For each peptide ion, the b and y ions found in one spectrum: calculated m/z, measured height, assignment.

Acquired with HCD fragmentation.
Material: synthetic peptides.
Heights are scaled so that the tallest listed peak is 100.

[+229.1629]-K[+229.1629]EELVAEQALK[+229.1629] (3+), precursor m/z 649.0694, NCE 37
294.218 4 b1++
358.739 14 b2++
376.276 75 y1
423.260 100 b3++
479.802 73 b4++
489.360 48 y2
529.337 69 b5++
560.397 44 y3
564.855 49 b6++
587.428 4 b1
615.369 14 y9++
629.376 40 b7++
688.456 28 y4
693.406 35 b8++
716.471 5 b2
728.924 14 b9++
817.498 21 y5
845.513 13 b3
888.535 27 y6
958.597 15 b4
987.604 9 y7
1057.666 11 b5
1100.688 8 y8
1128.703 6 b6
1229.730 5 y9
1257.745 10 b7

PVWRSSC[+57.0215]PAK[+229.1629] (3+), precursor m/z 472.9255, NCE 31
197.128 13 b2
272.686 19 y3++
352.702 2 y4++
357.190 2 b6++
376.276 36 y1
437.205 6 b7++
447.313 21 y2
485.732 2 b8++
517.784 5 y7++
544.366 42 y3
610.824 100 y8++
660.358 57 y9++
713.373 6 b6
791.428 2 y5
873.404 9 b7
878.460 4 y6

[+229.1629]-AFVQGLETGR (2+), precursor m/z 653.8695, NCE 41
175.119 59 y1
232.140 17 y2
301.207 89 b1
333.188 62 y3
448.276 100 b2
462.231 9 y4
547.344 63 b3
575.315 7 y5
632.336 24 y6
675.403 38 b4
732.424 79 b5
760.395 16 y7
845.508 19 b6
859.463 18 y8
974.551 10 b7
1006.532 22 y9
1075.599 1 b8

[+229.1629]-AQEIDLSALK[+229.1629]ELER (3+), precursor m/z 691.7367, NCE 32
175.119 24 y1
301.207 7 b1
304.162 1 y2
417.246 9 y3
429.266 5 b2
452.277 2 y5++
508.819 2 y6++
544.337 2 y7++
546.288 2 y4
558.308 11 b3
587.853 5 y8++
644.395 100 y9++
671.393 4 b4
701.909 4 y10++
758.451 15 y11++
764.461 11 b10++
786.419 54 b5
822.972 6 y12++
828.982 19 b11++
885.524 7 b12++
887.001 11 y13++
899.504 3 b6
903.546 3 y5
950.046 45 b13++
986.536 2 b7
1016.630 2 y6
1057.573 3 b8
1087.667 2 y7
1170.657 1 b9
1174.699 2 y8
1402.810 1 y10